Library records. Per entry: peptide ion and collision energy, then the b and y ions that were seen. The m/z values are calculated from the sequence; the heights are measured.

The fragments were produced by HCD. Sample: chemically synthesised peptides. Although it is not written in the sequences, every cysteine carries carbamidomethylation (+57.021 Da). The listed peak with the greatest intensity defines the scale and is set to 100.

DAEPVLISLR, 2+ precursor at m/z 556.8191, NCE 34
175.119/8 y1
187.071/68 b2
288.203/3 y2
301.205/1 y5(2+)
316.114/16 b3
350.739/1 y6(2+)
375.235/34 y3
399.266/68 y7(2+)
413.167/3 b4
463.787/1 y8(2+)
488.319/34 y4
512.235/2 b5
601.403/60 y5
625.319/1 b6
700.472/16 y6
738.403/1 b7
797.524/100 y7
926.567/5 y8

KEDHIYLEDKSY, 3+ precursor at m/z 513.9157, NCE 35
182.081/38 y1
199.108/1 y3(2+)
255.619/14 b4(2+)
258.145/1 b2
269.113/27 y2
312.161/11 b5(2+)
373.172/17 b3
377.685/2 y6(2+)
393.693/12 b6(2+)
397.208/16 y3
450.235/5 b7(2+)
459.216/2 y7(2+)
510.231/100 b4
512.235/18 y4
514.756/3 b8(2+)
572.269/2 b9(2+)
584.288/2 y9(2+)
623.315/30 b5
636.317/1 b10(2+)
641.278/16 y5
641.801/1 y10(2+)
679.833/2 b11(2+)
706.322/2 y11(2+)
754.362/17 y6
786.378/8 b6
899.462/4 b7
917.425/11 y7
1028.505/2 b8
1030.509/1 y8
1143.532/2 b9

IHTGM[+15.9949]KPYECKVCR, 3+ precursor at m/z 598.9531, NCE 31
175.119/10 y1
251.150/96 b2
335.150/7 y2
352.198/13 b3
361.675/8 y5(2+)
434.218/12 y3
556.255/31 b5
620.302/8 y9(2+)
722.331/42 y11(2+)
722.344/42 y5
772.855/100 y12(2+)
781.403/6 b7
851.386/11 y6
1014.450/7 y7
1111.502/46 y8
1239.597/4 y9

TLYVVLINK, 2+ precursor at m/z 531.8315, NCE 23
147.113/1 y1
215.139/42 b2
261.156/4 y2
374.240/5 y3
378.202/12 b3
424.766/12 y7(2+)
477.271/5 b4
481.308/2 y8(2+)
487.324/7 y4
576.339/2 b5
586.392/23 y5
685.461/26 y6
689.423/2 b6
802.507/1 b7
848.524/100 y7
961.608/1 y8

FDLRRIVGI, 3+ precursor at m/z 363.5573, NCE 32
132.102/18 y1
189.123/19 y2
263.103/4 b2
344.698/55 b5(2+)
357.243/63 y6(2+)
401.240/14 b6(2+)
413.785/91 y7(2+)
450.774/13 b7(2+)
471.298/100 y8(2+)
479.285/30 b8(2+)
532.288/1 b4
557.377/3 y5
688.389/2 b5
801.473/1 b6

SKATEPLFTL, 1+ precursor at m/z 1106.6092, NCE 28
216.134/11 b2
287.171/8 b3
380.218/8 y3
388.219/11 b4
517.262/40 b5
590.355/100 y5
614.314/6 b6
719.397/6 y6
727.398/29 b7
874.467/35 b8
975.515/19 b9

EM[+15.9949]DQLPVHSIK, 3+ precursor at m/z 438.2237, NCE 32
147.113/24 y1
242.648/10 y4(2+)
260.197/6 y2
277.085/2 b2
292.182/2 y5(2+)
340.708/63 y6(2+)
347.229/20 y3
397.250/12 y7(2+)
484.288/48 y4
518.793/7 y9(2+)
520.171/6 b4
583.356/21 y5
633.255/1 b5
680.409/100 y6
793.493/16 y7

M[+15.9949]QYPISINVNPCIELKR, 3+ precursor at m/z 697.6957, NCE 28
175.119/8 y1
276.101/49 b2
303.214/1 y2
409.731/1 y6(2+)
416.298/4 y3
439.165/57 b3
458.258/30 y7(2+)
515.279/10 y8(2+)
545.341/6 y4
564.813/5 y9(2+)
621.835/4 y10(2+)
649.301/9 b5
658.425/6 y5
678.377/4 y11(2+)
721.893/16 y12(2+)
736.333/8 b6
778.435/5 y13(2+)
818.455/18 y6
826.961/100 y14(2+)
849.417/7 b7
908.493/44 y15(2+)
915.508/71 y7
963.460/11 b8
972.522/2 y16(2+)
1029.551/33 y8
1062.529/1 b9
1128.619/8 y9
1176.572/1 b10
1242.662/13 y10
1442.778/5 y12

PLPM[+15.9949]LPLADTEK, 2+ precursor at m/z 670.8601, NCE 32
147.113/28 y1
211.144/38 b2
377.203/9 y3
455.232/6 b4
492.230/5 y4
563.267/5 y5
565.792/100 y10(2+)
568.316/4 b5
622.334/10 y11(2+)
773.404/41 y7
886.488/19 y8
1033.523/7 y9
1130.576/18 y10